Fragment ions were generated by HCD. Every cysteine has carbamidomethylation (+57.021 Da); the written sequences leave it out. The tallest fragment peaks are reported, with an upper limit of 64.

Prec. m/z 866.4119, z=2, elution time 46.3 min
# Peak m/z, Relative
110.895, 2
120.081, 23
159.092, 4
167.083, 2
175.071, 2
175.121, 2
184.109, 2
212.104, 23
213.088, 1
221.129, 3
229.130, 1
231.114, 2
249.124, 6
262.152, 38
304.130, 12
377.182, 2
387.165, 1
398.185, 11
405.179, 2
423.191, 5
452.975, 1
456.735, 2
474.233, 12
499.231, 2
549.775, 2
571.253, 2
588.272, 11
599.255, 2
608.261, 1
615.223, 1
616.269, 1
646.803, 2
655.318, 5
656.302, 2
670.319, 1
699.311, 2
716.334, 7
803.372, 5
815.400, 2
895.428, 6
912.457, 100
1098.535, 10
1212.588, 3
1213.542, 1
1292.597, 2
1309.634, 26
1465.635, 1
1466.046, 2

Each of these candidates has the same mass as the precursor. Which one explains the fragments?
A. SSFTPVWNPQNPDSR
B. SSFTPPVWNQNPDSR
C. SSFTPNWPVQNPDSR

SSFTPNWPVQNPDSR, choice C.

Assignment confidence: firm, 99%
Labelled peaks: 120.081 Imm-F; 159.092 Imm-W; 175.071 b2; 175.121 y1; 184.109 int(PN-CO); 212.104 int(PN); 213.088 int(PD); 221.129 int(FT-CO); 231.114 int(FT-H2O); 249.124 int(FT); 262.152 y2; 304.130 b3-H2O; 377.182 y3; 398.185 int(PNW); 405.179 b4-H2O; 423.191 b4; 456.735 y8^2; 474.233 y4; 499.231 int(TPNW); 549.775 y9^2; 571.253 y5-NH3; 588.272 y5; 616.269 b6-H2O; 646.803 y11-NH3^2; 655.318 y11^2; 699.311 y6-NH3; 716.334 y6; 815.400 y7; 895.428 y8-NH3; 912.457 y8; 1098.535 y9; 1212.588 y10; 1292.597 y11-NH3; 1309.634 y11